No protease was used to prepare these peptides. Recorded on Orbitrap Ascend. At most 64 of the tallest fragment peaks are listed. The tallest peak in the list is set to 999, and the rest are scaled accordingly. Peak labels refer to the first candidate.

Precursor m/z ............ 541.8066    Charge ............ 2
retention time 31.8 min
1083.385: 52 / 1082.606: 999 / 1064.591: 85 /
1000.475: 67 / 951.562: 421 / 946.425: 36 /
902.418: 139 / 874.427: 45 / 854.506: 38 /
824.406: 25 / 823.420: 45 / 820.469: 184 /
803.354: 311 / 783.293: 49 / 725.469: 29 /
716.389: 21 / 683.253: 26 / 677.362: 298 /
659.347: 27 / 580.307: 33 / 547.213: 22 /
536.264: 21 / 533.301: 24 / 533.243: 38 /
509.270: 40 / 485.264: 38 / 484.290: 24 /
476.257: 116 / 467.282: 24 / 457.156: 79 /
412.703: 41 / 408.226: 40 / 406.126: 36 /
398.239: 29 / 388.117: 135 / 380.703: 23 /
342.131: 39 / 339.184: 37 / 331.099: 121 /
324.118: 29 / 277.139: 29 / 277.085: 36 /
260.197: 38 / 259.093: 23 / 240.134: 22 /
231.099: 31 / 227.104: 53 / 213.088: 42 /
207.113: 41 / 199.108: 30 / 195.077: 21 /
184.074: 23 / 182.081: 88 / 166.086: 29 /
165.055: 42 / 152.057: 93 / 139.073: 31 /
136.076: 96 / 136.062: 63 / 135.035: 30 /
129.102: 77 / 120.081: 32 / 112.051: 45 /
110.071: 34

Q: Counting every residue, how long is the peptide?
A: Peptide length = 9 residues.

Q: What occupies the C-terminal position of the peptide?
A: Leucine or isoleucine [L/I].

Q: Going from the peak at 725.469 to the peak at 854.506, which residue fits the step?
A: Gap 129.037: glutamate (E), residue mass 129.043.

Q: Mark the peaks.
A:
H immonium: 110.07
y_2: 260.20
y_8-H2O++: 467.28
b_8++: 476.26
y_4: 484.29
p-NH3++: 533.30
y_6: 725.47
b_7: 823.42
y_7: 854.51
y_8: 951.56
p: 1082.61

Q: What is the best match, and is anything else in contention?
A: MPEKLSHKL (prob. 0.99)

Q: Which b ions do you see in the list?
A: b7 and b8.

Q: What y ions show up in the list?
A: y2, y4, y6, y7 and y8.